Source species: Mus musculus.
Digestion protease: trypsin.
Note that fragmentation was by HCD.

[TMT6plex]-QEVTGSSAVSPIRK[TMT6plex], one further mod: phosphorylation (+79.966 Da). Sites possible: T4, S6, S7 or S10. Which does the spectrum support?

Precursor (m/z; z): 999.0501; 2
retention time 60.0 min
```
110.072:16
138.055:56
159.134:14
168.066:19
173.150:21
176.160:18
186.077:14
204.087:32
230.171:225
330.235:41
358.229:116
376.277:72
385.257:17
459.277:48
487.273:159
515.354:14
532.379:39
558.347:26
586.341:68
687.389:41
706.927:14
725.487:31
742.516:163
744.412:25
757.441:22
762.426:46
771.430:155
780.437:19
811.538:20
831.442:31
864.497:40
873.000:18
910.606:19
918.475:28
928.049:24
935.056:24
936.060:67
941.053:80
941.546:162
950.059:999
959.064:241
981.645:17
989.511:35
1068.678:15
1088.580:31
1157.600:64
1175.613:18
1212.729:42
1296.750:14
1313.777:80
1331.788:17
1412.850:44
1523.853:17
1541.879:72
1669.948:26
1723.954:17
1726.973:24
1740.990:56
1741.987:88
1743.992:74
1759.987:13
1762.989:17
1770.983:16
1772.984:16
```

The evidence from b7 at 918.475, b8 at 989.511 and b9 at 1088.580 fits S10 and not S7. On the basis of b6 at 831.442, b8 at 989.511 and b9 at 1088.580, the site that fits is S10, not S6. Agreement with b4 at 687.389, b6 at 831.442 and b8 at 989.511 is found for S10 but not for T4. It is on S10, making the peptide [TMT6plex]-QEVTGSSAVS[Phospho]PIRK[TMT6plex].

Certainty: near certain, 99%
What each peak is:
- 376.277: y1
- 532.379: y2
- 742.516: y4
- 358.229: b1
- 487.273: b2
- 586.341: b3
- 687.389: b4
- 744.412: b5
- 831.442: b6
- 918.475: b7
- 989.511: b8
- 1088.580: b9
- 515.354: y2-17
- 725.487: y4-17
- 811.538: y5-98
- 910.606: y6-98
- 981.645: y7-98
- 1068.678: y8-98
- 1212.729: y10-98
- 1313.777: y11-98
- 1412.850: y12-98
- 706.927: y12-98^2
- 1541.879: y13-98
- 1157.600: b10-98
- 1523.853: b13-98
- 762.426: b13-98^2
- 330.235: a1
- 459.277: a2
- 558.347: a3
- 950.059: precursor-98^2
- 230.171: tag ion